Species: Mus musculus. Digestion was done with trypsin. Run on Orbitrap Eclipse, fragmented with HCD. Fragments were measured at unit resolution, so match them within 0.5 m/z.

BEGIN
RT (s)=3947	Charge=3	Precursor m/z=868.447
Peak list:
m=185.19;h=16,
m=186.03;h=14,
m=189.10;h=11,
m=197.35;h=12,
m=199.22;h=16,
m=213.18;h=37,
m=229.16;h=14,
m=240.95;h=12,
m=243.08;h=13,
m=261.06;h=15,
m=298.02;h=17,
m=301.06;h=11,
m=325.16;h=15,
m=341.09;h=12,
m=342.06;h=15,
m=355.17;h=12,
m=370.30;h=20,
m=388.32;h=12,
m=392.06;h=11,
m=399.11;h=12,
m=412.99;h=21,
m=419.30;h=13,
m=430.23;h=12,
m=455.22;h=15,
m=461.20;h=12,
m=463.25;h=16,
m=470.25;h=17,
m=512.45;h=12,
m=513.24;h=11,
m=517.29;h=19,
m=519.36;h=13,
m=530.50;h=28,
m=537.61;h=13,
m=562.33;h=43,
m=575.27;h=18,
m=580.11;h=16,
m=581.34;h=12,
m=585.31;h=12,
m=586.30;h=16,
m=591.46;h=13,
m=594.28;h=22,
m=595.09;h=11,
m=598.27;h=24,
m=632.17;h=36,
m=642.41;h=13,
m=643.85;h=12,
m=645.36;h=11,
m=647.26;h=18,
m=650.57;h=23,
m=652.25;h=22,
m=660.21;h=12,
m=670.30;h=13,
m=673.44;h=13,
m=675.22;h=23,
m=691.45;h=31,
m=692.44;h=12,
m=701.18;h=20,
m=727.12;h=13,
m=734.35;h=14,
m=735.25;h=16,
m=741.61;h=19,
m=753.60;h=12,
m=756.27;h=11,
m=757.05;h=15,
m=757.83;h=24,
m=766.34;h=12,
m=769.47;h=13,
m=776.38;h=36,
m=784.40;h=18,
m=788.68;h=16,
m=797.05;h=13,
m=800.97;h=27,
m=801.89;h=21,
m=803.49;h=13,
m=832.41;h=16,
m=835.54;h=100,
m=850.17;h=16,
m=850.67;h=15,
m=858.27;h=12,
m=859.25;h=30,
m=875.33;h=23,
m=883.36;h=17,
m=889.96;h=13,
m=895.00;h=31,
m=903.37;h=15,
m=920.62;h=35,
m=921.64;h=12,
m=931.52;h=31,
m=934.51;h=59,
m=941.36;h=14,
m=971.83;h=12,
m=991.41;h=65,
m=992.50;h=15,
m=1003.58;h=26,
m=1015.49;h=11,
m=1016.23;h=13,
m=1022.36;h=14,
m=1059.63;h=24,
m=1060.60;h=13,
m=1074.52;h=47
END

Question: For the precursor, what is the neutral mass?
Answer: Take the m/z, subtract 1.00728, multiply what remains by 3, and you get 2602.319 Da.

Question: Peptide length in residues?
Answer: 22 residues.

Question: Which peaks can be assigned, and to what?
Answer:
m/z 388.32: y3 +QLK
m/z 519.36: y4 +M
m/z 647.26: y5 +Q
m/z 776.38: y6 +E
m/z 875.33: y7 +V
m/z 1003.58: y8 +Q
m/z 1074.52: y9 +A
m/z 189.10: b2 +ST
m/z 735.25: b6
m/z 832.41: b7 +P
m/z 931.52: b8 +V
m/z 1059.63: b9 +Q
m/z 530.50: b9^2+
m/z 800.97: b14^2+
m/z 1060.60: b9 13C

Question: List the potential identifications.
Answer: {"STNFREPVQQLTQAQVEQMQLK": "99%"}

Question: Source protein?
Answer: Spermidine synthase (Srm, Q64674), residues 256 to 277.

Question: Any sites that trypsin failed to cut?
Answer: Cleavage did not occur after R5; the total is 1.

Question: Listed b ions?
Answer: b2, b6, b7, b8, b9 and b14.